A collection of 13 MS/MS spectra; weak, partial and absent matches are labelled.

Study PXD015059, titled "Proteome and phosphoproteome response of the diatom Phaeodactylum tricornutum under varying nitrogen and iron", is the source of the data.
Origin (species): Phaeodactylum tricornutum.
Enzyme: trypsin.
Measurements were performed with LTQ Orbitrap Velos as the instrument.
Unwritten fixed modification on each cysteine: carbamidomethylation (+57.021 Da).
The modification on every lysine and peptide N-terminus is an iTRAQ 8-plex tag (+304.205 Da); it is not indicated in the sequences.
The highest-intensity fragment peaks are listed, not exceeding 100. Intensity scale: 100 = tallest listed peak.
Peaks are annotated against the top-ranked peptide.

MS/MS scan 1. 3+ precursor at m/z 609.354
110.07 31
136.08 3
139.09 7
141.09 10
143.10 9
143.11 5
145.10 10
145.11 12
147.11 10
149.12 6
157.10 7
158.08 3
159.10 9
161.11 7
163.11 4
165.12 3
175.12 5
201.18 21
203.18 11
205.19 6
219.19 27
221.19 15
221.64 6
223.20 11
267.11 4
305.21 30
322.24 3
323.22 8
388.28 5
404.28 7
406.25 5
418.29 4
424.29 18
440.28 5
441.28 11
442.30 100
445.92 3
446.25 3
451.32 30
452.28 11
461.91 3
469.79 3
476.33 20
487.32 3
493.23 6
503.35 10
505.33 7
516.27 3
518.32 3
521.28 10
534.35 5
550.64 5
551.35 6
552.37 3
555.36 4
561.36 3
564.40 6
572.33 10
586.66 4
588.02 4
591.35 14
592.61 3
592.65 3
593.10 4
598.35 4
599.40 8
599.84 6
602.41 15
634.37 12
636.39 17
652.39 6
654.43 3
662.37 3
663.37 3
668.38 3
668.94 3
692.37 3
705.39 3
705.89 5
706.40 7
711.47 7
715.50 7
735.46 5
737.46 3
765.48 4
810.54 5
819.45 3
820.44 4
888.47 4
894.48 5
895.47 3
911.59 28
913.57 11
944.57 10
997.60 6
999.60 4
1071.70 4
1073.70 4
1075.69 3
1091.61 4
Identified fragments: y1 451.32, y3 636.39, y4 735.46, b1 404.28, b2 503.35, b3 602.41, b4 715.50, b7 944.57, b8 1091.61, y2-H2O 561.36, p-CH4SO(3+) 588.02, tag ion 305.21
Likeliest peptide: VVVIGN(deam)GM(ox)VGQK [0.75] / another sequence or form [0.25]

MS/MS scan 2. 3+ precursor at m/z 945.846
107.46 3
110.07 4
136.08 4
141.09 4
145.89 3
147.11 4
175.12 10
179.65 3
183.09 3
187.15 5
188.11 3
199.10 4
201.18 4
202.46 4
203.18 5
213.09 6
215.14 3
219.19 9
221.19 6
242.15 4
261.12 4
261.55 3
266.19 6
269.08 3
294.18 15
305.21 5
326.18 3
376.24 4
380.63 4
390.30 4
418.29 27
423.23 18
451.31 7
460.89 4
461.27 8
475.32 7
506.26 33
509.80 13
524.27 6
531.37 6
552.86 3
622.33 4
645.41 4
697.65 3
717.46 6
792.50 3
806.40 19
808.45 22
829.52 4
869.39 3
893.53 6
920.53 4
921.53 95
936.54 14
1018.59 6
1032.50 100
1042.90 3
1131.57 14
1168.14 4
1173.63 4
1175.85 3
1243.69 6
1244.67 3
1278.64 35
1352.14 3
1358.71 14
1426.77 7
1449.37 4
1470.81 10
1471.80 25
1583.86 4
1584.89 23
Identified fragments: y1 175.12, y6 806.40, y8 1032.50, y9 1131.57, y10 1278.64, b2 475.32, b5 808.45, b6 921.53, b7 1018.59, b11-H2O 1426.77, a6 893.53, internal TI-CO 187.15, internal TI 215.14, internal PPV 294.18, internal PPVE 423.23, internal PPVET 524.27, Y immonium 136.08
Likeliest peptide: AVFGELPPVETIFVPEPELYER [0.90]
Modified residues: only the fixed ones | Organism: Phaeodactylum tricornutum

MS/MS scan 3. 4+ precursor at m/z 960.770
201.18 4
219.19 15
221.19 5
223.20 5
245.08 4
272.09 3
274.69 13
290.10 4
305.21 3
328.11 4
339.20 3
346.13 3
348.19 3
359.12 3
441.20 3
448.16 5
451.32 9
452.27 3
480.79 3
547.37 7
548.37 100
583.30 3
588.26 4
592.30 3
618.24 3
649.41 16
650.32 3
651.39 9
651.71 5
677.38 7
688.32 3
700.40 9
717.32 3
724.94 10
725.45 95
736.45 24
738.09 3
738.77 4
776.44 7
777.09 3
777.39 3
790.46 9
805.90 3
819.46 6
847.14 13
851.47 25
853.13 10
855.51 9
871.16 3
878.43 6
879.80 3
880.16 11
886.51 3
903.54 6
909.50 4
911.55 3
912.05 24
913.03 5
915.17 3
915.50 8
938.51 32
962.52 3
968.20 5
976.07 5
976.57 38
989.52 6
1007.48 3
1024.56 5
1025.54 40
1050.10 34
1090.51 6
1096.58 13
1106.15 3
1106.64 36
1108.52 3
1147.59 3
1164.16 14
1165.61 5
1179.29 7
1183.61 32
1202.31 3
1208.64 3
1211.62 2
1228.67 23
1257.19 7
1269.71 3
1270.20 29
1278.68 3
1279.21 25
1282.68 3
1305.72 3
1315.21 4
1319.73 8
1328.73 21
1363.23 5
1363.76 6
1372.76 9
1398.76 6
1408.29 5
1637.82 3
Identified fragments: y1 451.32, y2 548.37, y2(2+) 274.69, y3 649.41, y4 736.45, y5 851.47, y6 938.51, y7 1025.54, y8 1096.58, y9 1183.61, y9(2+) 592.30, y10 1282.68, b4 677.38, b5 790.46, b6 903.54, b9(2+) 725.45, b11(2+) 855.51, b12(2+) 912.05, b13(2+) 976.57, b14(2+) 1050.10, b15(2+) 1106.64, b16(2+) 1164.16, b17(2+) 1228.67, b18(2+) 1279.21, b19(2+) 1328.73, y9-H2O 1165.61, y9-H2O(2+) 583.30, y13-NH3(2+) 805.90, b18-H2O(2+) 1270.20, b19-H2O(2+) 1319.73, b20-H2O(2+) 1363.23, b21-H2O(2+) 1398.76, b26-NH3(2+) 1637.82, internal DE 245.08, internal SSD-H2O 272.09, internal SSD 290.10, internal DET-H2O 328.11, internal DET 346.13, internal PYLEF 650.32, tag ion 305.21
Likeliest peptide: ESGVLLGGKPYLEFLDETVSASSDSTPK isolated at M+1 [0.99]
Modified residues: only the fixed ones | Organism: Phaeodactylum tricornutum

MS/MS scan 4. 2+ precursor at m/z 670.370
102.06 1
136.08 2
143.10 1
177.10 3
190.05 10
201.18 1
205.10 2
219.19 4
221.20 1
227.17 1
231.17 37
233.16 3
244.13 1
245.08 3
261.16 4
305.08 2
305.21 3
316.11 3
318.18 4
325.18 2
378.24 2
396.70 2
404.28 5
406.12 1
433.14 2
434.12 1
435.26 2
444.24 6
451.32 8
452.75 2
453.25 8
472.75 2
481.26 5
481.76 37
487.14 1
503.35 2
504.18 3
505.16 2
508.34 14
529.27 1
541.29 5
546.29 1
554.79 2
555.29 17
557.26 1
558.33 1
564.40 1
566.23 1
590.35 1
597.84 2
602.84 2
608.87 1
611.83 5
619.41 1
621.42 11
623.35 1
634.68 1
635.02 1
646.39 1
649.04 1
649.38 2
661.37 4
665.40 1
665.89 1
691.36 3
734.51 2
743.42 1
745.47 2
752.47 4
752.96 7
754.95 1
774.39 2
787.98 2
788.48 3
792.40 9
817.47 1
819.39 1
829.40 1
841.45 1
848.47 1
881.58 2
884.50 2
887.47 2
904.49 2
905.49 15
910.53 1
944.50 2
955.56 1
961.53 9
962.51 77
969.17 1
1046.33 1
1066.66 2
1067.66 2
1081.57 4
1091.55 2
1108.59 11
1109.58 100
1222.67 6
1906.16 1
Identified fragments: y2 231.17, y3 378.24, y4 435.26, b1 404.28, b4 691.36, b5 792.40, b6 905.49, b7 962.51, b8 1109.58, b9 1222.67, b5-H2O 774.39, b6-H2O 887.47, b7-H2O 944.50, p-H2O(2+) 661.37, internal GF-CO 177.10, internal GF 205.10, internal FL-CO 233.16, internal FL 261.16, internal LGF 318.18, tag ion 305.21
Likeliest peptide: VN(deam)GDTLGFLV [0.95]
Modified residues: deamidation on N2 | Organism: Phaeodactylum tricornutum

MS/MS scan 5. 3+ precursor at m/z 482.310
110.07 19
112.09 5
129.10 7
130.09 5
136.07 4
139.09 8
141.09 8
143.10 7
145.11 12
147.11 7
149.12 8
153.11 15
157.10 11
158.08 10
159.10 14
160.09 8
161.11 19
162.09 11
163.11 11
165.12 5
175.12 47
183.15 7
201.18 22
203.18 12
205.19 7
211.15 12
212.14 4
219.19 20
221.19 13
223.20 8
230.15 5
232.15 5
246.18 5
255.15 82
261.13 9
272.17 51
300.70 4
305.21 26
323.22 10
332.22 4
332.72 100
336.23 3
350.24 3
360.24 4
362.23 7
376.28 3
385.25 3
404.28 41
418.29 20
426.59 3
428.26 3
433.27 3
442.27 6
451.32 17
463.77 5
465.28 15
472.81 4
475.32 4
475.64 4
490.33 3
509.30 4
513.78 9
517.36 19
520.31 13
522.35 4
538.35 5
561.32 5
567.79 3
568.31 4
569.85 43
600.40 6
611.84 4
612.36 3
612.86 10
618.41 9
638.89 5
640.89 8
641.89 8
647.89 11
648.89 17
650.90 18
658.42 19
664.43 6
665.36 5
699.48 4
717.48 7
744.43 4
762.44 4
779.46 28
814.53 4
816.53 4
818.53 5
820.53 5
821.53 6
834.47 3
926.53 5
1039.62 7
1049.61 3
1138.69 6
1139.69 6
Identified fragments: y1 175.12, y3(2+) 332.72, y5 926.53, y5(2+) 463.77, y6 1039.62, y6(2+) 520.31, b1 404.28, b2 517.36, b3 664.43, b4 779.46, y4-NH3 762.44, p-H2O(3+) 475.64, R-NH3 immonium 112.09, tag ion 305.21
Likeliest peptide: VLFDGKR isolated at M+2 [0.90]
Modified residues: only the fixed ones | Organism: Phaeodactylum tricornutum

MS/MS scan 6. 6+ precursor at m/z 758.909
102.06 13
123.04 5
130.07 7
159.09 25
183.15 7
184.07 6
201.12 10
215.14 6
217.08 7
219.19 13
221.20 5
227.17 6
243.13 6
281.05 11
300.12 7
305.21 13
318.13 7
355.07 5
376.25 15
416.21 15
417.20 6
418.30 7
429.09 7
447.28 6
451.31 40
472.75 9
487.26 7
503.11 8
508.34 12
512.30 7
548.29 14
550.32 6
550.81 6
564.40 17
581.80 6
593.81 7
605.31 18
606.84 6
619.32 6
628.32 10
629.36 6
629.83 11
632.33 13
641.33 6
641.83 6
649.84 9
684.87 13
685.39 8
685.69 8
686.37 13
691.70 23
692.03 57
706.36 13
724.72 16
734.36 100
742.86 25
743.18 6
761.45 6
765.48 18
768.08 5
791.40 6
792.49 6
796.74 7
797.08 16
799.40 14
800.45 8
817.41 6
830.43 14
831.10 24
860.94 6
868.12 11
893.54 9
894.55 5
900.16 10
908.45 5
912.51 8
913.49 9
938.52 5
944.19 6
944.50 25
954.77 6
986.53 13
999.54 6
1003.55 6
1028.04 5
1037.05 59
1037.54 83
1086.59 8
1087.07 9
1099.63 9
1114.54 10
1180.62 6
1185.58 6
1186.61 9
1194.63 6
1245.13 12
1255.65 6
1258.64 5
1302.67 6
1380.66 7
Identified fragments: y4 512.30, y7 799.40, y8 912.51, y9 999.54, y10 1114.54, y11 1185.58, y16(2+) 1037.05, y16(3+) 691.70, y17(2+) 1086.59, y17(3+) 724.72, y19(2+) 1194.63, y19(3+) 796.74, y20(2+) 1245.13, y20(3+) 830.43, y21(3+) 868.12, b1 376.25, b3 548.29, b4 605.31, b5 734.36, b7 944.50, b9 1186.61, y16-H2O(2+) 1028.04, b10-H2O 1255.65, a5 706.36, internal TSE-H2O 300.12, internal TSE 318.13, internal TSEV 417.20, internal KEQA 761.45, E immonium 102.06, W immonium 159.09, y16(3+) isotope 692.03, y19(3+) isotope 797.08, y16(2+) isotope 1037.54
Likeliest peptide: AGDGEPLLESLFWLLLTSEVPTKEQADSLTADLHSR isolated at M+1 [0.90]
Modified residues: only the fixed ones | Organism: Phaeodactylum tricornutum

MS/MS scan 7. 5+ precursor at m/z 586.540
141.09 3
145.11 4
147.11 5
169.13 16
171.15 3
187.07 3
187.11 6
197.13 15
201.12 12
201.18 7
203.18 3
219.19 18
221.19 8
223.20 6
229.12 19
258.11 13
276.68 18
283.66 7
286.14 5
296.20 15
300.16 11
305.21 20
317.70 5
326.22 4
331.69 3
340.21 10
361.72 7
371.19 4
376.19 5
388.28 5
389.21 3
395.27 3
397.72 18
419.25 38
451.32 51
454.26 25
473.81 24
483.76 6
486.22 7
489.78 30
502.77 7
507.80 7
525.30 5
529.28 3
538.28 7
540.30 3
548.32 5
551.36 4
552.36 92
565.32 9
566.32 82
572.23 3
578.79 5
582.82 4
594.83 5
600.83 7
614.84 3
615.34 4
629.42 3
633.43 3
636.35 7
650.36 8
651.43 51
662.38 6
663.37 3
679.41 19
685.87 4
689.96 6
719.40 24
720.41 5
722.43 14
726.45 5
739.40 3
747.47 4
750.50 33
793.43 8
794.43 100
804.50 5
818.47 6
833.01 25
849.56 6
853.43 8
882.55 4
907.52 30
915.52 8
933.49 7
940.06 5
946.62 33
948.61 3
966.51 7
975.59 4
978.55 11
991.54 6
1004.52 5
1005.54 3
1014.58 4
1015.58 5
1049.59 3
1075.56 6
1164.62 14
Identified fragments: y1 451.32, y2 552.36, y2(2+) 276.68, y3 651.43, y3(2+) 326.22, y4 750.50, y5 849.56, y6 946.62, y6(2+) 473.81, y7(2+) 689.96, y8(2+) 747.47, y9(2+) 804.50, y10(2+) 833.01, y11(2+) 882.55, y12(2+) 940.06, b1 419.25, b2 566.32, b3 679.41, b4 794.43, b5 907.52, b6 978.55, b7 1049.59, b8 1164.62, b13(2+) 991.54, y3-H2O 633.43, b2-H2O 548.32, b3-NH3 662.38, internal PV-CO 169.13, internal AD 187.07, internal PV 197.13, internal VT 201.12, internal LD 229.12, internal AAD 258.11, internal ADV 286.14, internal PVV 296.20, internal DLA 300.16, internal DLAA 371.19, internal FLD 376.19, internal KPV 629.42, internal GNDK 719.40, tag ion 305.21
Likeliest peptide: NFLDLAADVGNDKPVVVTK isolated at M+1 [0.99]
Modified residues: only the fixed ones | Organism: Phaeodactylum tricornutum

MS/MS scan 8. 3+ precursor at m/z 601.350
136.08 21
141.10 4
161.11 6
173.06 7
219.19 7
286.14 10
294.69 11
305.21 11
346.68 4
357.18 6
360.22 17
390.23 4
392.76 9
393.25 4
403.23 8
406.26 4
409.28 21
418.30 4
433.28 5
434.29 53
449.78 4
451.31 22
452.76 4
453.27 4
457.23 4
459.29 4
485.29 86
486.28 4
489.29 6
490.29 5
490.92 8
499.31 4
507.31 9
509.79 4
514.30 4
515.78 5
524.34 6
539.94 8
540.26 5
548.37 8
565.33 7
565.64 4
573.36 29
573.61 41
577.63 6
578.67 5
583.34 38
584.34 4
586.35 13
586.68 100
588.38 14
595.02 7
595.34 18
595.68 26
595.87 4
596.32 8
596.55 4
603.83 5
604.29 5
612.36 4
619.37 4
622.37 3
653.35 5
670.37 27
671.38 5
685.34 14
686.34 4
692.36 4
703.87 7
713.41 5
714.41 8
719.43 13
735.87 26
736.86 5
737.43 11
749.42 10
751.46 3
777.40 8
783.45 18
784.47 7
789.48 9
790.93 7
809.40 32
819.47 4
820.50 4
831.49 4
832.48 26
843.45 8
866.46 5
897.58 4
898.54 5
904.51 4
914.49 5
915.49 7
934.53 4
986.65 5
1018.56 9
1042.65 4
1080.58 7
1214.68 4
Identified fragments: y1 451.31, y2 588.38, y2(2+) 294.69, y4(2+) 392.76, y5 898.54, y5(2+) 449.78, y6(2+) 499.31, b2 490.29, b3 692.36, b5 904.51, b6 1018.56, b8 1214.68, y1-NH3 434.29, p-H2O(3+) 595.34, p-NH3(3+) 595.68, tag ion 305.21
Likeliest peptide: ANW(ox)IVNPVHK [0.90]
Modified residues: oxidation on W3 | Organism: Phaeodactylum tricornutum

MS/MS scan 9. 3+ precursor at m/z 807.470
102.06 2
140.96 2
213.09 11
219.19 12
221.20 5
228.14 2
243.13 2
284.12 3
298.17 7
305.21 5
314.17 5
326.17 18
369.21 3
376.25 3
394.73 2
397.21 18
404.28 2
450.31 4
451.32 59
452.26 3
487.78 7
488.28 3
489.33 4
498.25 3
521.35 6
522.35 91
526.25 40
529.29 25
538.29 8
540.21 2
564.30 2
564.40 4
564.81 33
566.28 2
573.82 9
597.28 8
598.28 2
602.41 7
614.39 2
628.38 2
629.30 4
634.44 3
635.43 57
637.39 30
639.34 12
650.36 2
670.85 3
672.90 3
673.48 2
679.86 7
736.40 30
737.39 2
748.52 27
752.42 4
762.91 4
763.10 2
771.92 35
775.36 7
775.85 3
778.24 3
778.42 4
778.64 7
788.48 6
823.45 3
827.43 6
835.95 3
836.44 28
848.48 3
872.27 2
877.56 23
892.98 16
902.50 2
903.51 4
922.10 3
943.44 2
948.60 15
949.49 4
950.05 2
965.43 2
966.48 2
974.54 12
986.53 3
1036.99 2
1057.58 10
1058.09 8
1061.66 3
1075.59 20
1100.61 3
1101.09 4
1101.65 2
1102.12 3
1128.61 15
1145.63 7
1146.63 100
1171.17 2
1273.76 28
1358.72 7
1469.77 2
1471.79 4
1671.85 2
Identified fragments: y1 451.32, y2 522.35, y3 635.43, y4 748.52, y5 877.56, y6 948.60, y9 1273.76, y9(2+) 637.39, y10(2+) 672.90, b1 376.25, b2 489.33, b3 602.41, b5 788.48, b6 903.51, b7 974.54, b8 1075.59, b9 1146.63, b12 1471.79, y9-H2O(2+) 628.38, b8-H2O 1057.58, b9-H2O 1128.61, internal PN(deam) 213.09, internal EL 243.13, internal APN(deam) 284.12, internal LAE 314.17, internal PN(deam)L 326.17, internal APN(deam)L 397.21, internal PN(deam)LAE 526.25, internal PN(deam)LAEL 639.34, E immonium 102.06, tag ion 305.21
Likeliest peptide: ALLADDATAPN(deam)LAELLAK isolated at M+1 [0.90]
Modified residues: deamidation on N11 | Organism: Phaeodactylum tricornutum

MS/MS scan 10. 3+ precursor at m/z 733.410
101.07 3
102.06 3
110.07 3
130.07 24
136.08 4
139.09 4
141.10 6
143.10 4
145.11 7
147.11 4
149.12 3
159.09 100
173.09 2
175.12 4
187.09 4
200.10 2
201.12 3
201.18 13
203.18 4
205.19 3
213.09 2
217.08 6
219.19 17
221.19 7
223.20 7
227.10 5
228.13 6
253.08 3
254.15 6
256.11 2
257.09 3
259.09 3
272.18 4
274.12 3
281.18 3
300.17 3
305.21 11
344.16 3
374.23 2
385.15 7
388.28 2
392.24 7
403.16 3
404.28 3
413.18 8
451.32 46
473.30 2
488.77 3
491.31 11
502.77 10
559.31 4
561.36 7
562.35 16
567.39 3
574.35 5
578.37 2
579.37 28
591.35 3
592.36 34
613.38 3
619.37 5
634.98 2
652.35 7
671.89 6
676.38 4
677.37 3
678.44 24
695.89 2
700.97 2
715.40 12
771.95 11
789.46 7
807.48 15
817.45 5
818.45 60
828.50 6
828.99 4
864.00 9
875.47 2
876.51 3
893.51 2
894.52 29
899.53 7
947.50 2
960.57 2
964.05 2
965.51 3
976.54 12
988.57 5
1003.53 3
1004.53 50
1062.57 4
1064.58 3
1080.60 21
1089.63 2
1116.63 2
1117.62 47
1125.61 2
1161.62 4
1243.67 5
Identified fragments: y1 451.32, y2 579.37, y3 678.44, y4 807.48, y5 894.52, y6 1080.60, b1 392.24, b2 491.31, b3 592.36, b5 818.45, b6 1004.53, b7 1117.62, y2-H2O 561.36, y2-NH3 562.35, y5-H2O 876.51, y6-H2O 1062.57, b2-H2O 473.30, b3-H2O 574.35, a6 976.54, a7 1089.63, internal VT 201.12, internal SQ(deam) 217.08, internal PE 227.10, internal VQ 228.13, internal WS-H2O 256.11, internal WI-CO 272.18, internal WS 274.12, internal WI 300.17, internal PEW 413.18, Q immonium 101.07, E immonium 102.06, W immonium 159.09, tag ion 305.21
Likeliest peptide: SVTPEWIWSQ(deam)VQK isolated at M+1 [0.90]
Modified residues: deamidation on Q10 | Organism: Phaeodactylum tricornutum

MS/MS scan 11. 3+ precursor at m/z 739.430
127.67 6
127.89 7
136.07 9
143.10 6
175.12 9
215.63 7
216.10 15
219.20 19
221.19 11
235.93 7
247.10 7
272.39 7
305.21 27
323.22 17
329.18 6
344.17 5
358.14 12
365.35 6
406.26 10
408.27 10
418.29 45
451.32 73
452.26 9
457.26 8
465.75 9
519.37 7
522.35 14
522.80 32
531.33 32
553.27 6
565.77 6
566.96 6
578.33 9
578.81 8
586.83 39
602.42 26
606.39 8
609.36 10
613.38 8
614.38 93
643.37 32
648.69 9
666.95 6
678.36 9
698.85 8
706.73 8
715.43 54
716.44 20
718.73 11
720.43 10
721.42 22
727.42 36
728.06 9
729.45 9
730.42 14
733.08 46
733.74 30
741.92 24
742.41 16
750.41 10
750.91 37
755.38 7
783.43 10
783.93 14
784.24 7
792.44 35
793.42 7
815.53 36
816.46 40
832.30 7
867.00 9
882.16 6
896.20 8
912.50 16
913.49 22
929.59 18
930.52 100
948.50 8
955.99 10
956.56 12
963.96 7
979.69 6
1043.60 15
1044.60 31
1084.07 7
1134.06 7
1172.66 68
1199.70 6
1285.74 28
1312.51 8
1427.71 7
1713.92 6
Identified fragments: y1 451.32, y2 614.38, y3 715.43, y5 930.52, y6 1043.60, y10(2+) 750.41, b1 418.29, b3 602.42, b6 815.53, b8 1044.60, b9 1172.66, b10 1285.74, y5-H2O 912.50, y5-NH3 913.49, p-H2O(3+) 733.08, internal NT 216.10, internal NDQ 358.14, Y immonium 136.07, tag ion 305.21, y10(2+) isotope 750.91
Likeliest peptide: ILAGGVNDQINTTYK isolated at M+1 [0.99]
Modified residues: only the fixed ones | Organism: Phaeodactylum tricornutum

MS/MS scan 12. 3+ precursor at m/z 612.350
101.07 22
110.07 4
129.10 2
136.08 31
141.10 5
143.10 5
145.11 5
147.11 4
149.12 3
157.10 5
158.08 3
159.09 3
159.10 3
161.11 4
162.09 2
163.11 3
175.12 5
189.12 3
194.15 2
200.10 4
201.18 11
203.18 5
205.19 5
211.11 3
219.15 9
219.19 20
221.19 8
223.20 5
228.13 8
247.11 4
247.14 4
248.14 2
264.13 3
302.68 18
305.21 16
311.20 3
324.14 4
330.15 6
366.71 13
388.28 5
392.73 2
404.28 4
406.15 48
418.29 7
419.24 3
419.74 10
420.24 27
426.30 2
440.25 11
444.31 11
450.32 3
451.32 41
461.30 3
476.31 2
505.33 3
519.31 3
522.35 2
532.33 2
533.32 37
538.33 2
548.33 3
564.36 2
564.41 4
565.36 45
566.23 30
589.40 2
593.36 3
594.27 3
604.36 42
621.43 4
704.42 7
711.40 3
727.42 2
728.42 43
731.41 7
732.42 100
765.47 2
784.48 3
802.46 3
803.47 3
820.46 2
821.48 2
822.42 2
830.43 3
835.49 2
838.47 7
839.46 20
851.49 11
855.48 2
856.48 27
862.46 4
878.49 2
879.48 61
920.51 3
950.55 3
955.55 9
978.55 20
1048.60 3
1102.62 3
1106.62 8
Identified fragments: y1 451.32, y2 565.36, y3 728.42, y4 856.48, y5 955.55, y6 1102.62, b1 420.24, b2 533.32, b3 604.36, b4 732.42, b5 879.48, b6 978.55, b7 1106.62, y3-NH3 711.40, y4-H2O 838.47, y4-NH3 839.46, b5-NH3 862.46, a2 505.33, a4 704.42, a5 851.49, a6 950.55, internal AQ 200.10, internal FV-CO 219.15, internal VQ 228.13, internal FV 247.14, Q immonium 101.07, Y immonium 136.08, tag ion 305.21
Likeliest peptide: DIAQFVQYNK isolated at M+1 [0.99]
Modified residues: only the fixed ones | Organism: Phaeodactylum tricornutum

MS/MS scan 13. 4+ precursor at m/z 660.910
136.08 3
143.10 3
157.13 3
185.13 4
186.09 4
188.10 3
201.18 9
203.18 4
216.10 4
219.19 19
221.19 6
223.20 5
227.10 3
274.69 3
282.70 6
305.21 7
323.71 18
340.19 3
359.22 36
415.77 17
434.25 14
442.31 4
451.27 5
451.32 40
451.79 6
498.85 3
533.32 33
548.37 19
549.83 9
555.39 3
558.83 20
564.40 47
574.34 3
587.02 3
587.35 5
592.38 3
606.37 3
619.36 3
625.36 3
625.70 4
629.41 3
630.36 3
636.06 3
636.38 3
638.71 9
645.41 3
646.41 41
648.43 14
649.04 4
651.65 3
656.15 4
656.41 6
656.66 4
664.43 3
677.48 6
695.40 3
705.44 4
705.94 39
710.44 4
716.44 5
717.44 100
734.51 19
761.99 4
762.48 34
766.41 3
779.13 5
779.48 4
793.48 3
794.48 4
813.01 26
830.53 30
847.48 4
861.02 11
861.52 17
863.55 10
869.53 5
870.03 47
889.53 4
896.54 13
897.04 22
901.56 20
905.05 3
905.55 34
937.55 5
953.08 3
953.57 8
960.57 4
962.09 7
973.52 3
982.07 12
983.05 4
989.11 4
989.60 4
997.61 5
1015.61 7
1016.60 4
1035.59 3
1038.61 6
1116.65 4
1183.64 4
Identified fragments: y1 451.32, y2 564.40, y2(2+) 282.70, y3 677.48, y4 734.51, y5 863.55, y6(2+) 648.43, y7(2+) 705.94, y8(2+) 762.48, y9(2+) 813.01, y10(2+) 870.03, y11(2+) 905.55, y12(2+) 962.09, y13(2+) 997.61, b1 434.25, b2 533.32, b3 646.41, b4 717.44, b5 830.53, b6 901.56, b7 1015.61, b8 1116.65, b13(2+) 982.07, b14(2+) 1038.61, y10-H2O(2+) 861.02, y10-NH3(2+) 861.52, y11-H2O(2+) 896.54, y11-NH3(2+) 897.04, y12-H2O(2+) 953.08, p-H2O(4+) 656.15, internal LA-CO 157.13, internal LA 185.13, internal AN 186.09, internal NT-CO 188.10, internal NT 216.10, tag ion 305.21, p-H2O(4+) isotope 656.41, p-H2O(4+) 2nd isotope 656.66
Likeliest peptide: EVLALANTLDKEGILK isolated at M+1 [0.99]
Modified residues: only the fixed ones | Organism: Phaeodactylum tricornutum